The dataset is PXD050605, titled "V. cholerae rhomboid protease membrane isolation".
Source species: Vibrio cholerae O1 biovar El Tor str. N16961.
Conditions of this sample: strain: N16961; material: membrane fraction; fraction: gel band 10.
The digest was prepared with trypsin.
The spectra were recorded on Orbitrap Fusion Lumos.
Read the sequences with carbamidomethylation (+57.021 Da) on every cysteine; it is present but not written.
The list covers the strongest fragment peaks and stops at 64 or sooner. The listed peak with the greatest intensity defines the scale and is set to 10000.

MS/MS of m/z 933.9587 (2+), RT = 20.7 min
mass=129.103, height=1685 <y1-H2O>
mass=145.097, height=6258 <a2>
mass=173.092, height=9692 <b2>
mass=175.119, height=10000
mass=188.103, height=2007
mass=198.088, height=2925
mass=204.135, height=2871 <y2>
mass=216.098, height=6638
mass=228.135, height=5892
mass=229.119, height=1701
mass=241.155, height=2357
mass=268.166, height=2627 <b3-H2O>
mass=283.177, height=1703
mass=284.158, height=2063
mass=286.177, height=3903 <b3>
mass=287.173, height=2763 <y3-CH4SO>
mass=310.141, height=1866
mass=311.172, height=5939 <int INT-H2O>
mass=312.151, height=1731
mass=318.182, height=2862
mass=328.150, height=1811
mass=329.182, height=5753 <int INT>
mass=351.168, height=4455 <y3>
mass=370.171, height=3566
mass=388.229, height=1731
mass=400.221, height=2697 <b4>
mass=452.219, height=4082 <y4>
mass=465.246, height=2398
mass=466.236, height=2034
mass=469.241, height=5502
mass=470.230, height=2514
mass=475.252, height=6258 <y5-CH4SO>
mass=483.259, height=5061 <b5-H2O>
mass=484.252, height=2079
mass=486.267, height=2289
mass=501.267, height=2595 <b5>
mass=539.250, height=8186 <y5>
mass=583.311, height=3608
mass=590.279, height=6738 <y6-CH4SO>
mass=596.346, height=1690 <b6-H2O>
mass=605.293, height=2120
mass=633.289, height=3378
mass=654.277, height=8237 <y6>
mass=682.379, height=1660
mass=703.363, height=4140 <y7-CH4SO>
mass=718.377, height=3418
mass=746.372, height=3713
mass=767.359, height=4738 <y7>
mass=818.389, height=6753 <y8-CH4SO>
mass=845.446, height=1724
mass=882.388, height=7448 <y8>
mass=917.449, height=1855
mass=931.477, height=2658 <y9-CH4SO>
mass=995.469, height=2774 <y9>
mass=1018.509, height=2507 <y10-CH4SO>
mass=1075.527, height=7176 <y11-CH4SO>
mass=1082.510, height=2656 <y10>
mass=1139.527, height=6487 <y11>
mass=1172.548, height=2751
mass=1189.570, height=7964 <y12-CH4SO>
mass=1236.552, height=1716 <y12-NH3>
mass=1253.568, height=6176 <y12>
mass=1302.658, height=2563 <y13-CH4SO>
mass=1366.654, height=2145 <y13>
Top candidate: TAINTLNGSIDIDSTM[+15.9949]GK - secure
Chemical formula: C76H131N21O31S
Monoisotopic mass: 1865.9041 Da
Precursor mass error: -0.6 ppm
Share of listed intensity explained: 64%
Bond coverage: 15 of 17
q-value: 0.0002
Source protein: Chemotaxis protein CheA (VC_2063, Q9KQD7)
Protein positions: 614-631
Measured neutral mass: 1865.903 Da